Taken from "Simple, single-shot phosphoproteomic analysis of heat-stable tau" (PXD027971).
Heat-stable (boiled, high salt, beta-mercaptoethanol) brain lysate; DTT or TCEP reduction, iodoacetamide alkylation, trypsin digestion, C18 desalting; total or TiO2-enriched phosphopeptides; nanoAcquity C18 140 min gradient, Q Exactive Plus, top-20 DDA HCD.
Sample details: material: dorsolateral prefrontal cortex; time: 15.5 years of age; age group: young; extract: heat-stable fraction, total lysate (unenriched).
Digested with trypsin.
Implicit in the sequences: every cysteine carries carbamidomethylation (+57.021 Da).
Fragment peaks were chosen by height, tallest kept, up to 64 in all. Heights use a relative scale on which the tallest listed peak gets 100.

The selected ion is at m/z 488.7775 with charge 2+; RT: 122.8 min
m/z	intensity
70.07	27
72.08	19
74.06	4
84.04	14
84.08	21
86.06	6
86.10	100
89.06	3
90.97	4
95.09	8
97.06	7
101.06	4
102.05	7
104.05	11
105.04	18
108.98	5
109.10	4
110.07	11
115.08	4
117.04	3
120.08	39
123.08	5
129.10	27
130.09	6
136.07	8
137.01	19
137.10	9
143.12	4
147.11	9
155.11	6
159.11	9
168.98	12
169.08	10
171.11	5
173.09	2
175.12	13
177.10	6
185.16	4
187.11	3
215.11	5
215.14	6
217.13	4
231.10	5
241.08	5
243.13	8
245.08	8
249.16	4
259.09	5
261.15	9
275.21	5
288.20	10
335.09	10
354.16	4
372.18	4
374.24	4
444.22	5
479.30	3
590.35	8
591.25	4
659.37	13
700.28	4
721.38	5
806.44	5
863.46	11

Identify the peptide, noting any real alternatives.
LGFGDLIGGK (prob. 99%)

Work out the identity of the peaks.
84.08  immonium K-NH3
86.10  immonium L/I
120.08  immonium F
129.10  y1-H2O+
130.09  y1-NH3+
143.12  a2+
147.11  y1+
171.11  b2+
187.11  y2-NH3+
261.15  y3+
374.24  y4+
659.37  y7+
806.44  y8+
863.46  y9+

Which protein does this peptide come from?
Cytochrome c oxidase assembly protein COX19 (COX19, F7EQM3, Macaca mulatta), residues 76 to 85; it is shared, with other genes numbering 1.

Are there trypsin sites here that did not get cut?
It has none.

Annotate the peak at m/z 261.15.
What appears at m/z 261.15 is y3+, namely the last 3 residues (GGK), charge 1+.

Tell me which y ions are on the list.
y1, y3, y4, y7, y8 and y9.